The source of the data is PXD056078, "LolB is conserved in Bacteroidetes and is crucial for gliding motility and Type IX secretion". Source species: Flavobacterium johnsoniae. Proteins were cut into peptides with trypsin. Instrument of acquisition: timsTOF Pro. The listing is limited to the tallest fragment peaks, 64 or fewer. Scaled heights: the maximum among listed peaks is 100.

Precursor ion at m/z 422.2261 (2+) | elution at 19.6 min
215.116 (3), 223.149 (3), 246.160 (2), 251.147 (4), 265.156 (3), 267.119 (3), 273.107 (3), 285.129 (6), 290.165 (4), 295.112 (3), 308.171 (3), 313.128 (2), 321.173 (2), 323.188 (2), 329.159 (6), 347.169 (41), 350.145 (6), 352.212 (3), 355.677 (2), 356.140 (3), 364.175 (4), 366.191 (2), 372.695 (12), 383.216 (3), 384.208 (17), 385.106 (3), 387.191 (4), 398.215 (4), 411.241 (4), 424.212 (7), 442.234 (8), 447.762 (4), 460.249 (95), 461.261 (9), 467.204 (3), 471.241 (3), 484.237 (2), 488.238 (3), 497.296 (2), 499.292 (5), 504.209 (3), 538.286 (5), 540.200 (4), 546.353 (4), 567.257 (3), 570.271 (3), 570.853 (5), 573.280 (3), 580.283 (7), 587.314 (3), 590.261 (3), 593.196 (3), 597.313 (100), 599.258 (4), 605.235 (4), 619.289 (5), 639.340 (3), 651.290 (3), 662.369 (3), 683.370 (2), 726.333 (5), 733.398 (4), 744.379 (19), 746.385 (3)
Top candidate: VFHIGDR
Confidence in the match: 0.99
Modifications: none; Formula: C38H58N12O10; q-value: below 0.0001; Neutral mass: 842.438 Da
Marked peaks: 347.17: y3 +GDR, 460.25: y4 +I, 597.31: y5 +H, 744.38: y6 +F, 372.70: y6^2+, 384.21: b3 +VFH, 497.30: b4 +I, 329.16: y3-18, 442.23: y4-18, 580.28: y5-17, 364.18: y6-17^2+, 366.19: b3-18, 308.17: internal HIG